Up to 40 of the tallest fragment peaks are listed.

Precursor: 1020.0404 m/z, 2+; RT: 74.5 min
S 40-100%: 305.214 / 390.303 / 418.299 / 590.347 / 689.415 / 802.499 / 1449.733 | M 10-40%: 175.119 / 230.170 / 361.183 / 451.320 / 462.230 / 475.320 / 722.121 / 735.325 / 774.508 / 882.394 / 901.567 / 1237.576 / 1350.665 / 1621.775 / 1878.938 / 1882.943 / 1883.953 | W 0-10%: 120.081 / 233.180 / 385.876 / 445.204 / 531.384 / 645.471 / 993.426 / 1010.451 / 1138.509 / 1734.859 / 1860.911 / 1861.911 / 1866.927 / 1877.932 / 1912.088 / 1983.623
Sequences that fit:
1. (tmtpro)-IGDVLVQQFSGETGER - 99%
Modifications: a TMTpro tag on the N-terminus | Elemental formula: C82[13C]7H144N22[15N]2O30 | Precursor error: +0.3 ppm | Share of listed intensity explained: 76% | Bonds covered: 12 of 15 | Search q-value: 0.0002 | Neutral mass: 2038.066 Da | Order not shown by the fragments: S10-E12, G14-E15
Marked peaks: [(590.35, "b3"), (1449.73, "y13"), (418.30, "b1"), (390.30, "a1"), (689.42, "b4"), (802.50, "b5"), (305.21, "cleaved tag"), (462.23, "y4"), (175.12, "y1"), (1621.78, "y15"), (901.57, "b6"), (1237.58, "y11"), (735.33, "y7"), (774.51, "a5"), (475.32, "b2"), (361.18, "y3"), (882.39, "y8"), (1350.67, "y12"), (1138.51, "y10"), (1010.45, "y9"), (993.43, "y9-NH3"), (445.20, "y4-NH3"), (120.08, "imm F")]

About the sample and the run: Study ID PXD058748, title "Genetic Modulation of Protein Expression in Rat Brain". This one is from Rattus norvegicus. The sample: material: whole brain. Cleavage enzyme: trypsin. Acquisition: HCD on Orbitrap Fusion.